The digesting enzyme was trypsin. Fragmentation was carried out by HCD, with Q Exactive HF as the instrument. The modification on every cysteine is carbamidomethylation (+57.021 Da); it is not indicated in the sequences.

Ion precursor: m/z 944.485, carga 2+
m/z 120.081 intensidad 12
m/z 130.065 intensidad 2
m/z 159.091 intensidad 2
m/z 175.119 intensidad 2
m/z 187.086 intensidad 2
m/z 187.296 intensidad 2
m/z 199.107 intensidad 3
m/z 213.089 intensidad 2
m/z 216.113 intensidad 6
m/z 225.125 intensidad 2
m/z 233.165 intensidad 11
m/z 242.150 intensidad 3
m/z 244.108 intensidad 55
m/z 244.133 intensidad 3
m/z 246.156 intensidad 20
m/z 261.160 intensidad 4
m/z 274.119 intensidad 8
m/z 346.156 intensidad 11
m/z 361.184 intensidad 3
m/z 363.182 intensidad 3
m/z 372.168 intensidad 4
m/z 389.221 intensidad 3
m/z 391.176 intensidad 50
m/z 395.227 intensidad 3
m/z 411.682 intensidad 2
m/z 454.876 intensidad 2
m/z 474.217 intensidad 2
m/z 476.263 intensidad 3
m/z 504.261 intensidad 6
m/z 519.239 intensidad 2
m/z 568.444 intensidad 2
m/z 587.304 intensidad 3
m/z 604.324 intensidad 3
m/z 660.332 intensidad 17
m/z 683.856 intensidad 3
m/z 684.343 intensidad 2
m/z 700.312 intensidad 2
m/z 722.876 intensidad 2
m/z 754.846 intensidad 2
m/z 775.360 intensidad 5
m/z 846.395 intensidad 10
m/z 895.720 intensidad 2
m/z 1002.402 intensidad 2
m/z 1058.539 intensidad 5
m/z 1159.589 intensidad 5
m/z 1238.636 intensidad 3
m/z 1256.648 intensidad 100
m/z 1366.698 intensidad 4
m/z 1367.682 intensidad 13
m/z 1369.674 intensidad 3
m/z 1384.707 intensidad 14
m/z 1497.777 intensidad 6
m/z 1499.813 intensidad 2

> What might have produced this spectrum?
GWFIQPTIVADVAEDAR
Confidence in the match: high, 99%

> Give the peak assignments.
120.081 F immonium
159.091 W immonium
175.119 y(1)
199.107 internal PT
216.113 a(2)
233.165 internal FI-CO
242.150 internal IQ
244.108 b(2)
246.156 y(2)
261.160 internal FI
361.184 y(3)
363.182 a(3)
389.221 internal FIQ
391.176 b(3)
476.263 a(4)
504.261 b(4)
660.332 y(6)
683.856 y(13)-H2O²⁺
684.343 y(13)-NH3²⁺
775.360 y(7)
846.395 y(8)
1058.539 y(10)
1159.589 y(11)
1238.636 y(12)-H2O
1256.648 y(12)
1366.698 y(13)-H2O
1367.682 y(13)-NH3
1384.707 y(13)
1497.777 y(14)

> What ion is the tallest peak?
m/z 1256.648 = y(12); the last 12 residues (PTIVADVAEDAR), charge 1+.

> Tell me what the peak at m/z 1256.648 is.
Peak m/z 1256.648 -> y(12): the last 12 residues (PTIVADVAEDAR), charge 1+.

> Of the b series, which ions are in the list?
b2, b3 and b4.

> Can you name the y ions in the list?
y1, y2, y3, y6, y7, y8, y10, y11, y12, y13 and y14.